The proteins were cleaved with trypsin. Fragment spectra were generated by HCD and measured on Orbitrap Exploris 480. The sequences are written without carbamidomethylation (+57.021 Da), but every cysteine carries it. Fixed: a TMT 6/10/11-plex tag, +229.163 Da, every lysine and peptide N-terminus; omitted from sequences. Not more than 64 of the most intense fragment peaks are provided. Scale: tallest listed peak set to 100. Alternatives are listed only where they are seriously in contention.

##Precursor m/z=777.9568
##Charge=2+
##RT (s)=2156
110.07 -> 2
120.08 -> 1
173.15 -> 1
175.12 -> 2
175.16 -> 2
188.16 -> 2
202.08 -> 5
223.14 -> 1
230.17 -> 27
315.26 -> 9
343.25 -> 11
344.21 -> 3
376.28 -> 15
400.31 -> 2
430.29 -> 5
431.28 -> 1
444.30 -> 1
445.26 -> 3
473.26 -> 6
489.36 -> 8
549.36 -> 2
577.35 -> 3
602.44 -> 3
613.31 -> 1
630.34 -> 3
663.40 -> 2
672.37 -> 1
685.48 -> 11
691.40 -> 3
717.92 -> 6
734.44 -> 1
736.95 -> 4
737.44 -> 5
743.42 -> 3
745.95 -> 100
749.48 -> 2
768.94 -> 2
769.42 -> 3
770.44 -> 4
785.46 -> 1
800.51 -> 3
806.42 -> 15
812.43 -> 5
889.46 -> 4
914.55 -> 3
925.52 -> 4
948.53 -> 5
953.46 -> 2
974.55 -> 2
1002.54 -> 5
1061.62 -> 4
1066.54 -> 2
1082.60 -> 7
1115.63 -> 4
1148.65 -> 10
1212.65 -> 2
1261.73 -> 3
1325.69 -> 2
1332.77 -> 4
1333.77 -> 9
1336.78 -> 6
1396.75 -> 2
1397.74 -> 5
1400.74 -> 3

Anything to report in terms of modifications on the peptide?
Affirmative: oxidation on M6.

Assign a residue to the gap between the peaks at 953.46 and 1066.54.
The step is 113.08; leucine or isoleucine (L/I) has residue mass 113.08 and matches it.

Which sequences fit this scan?
ISFNDM[Oxidation]IIK (fairly high, 90%)

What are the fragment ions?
{"immonium F": 120.08, "intact tag": 230.17, "a1": 315.26, "b1": 343.25, "y1": 376.28, "b2": 430.29, "y2": 489.36, "a3": 549.36, "b3": 577.35, "y3": 602.44, "a4": 663.40, "y4-CH4SO": 685.48, "b4": 691.40, "precursor-CH4SO++": 745.95, "y4": 749.48, "precursor-H2O++": 768.94, "y5-CH4SO": 800.51, "b5": 806.42, "b6-CH4SO": 889.46, "y6-CH4SO": 914.55, "b6": 953.46, "b7-CH4SO": 1002.54, "y7-CH4SO": 1061.62, "b7": 1066.54, "b8-CH4SO": 1115.63, "y8-CH4SO": 1148.65, "y8": 1212.65}
Another precursor seems to contribute: NEPIEIPIGMGR, 2+, precursor 777.93. Ions: y1 175.12, b2 473.26, y6 630.34, y7 743.42, b5 812.43, b6 925.52, y10 1082.60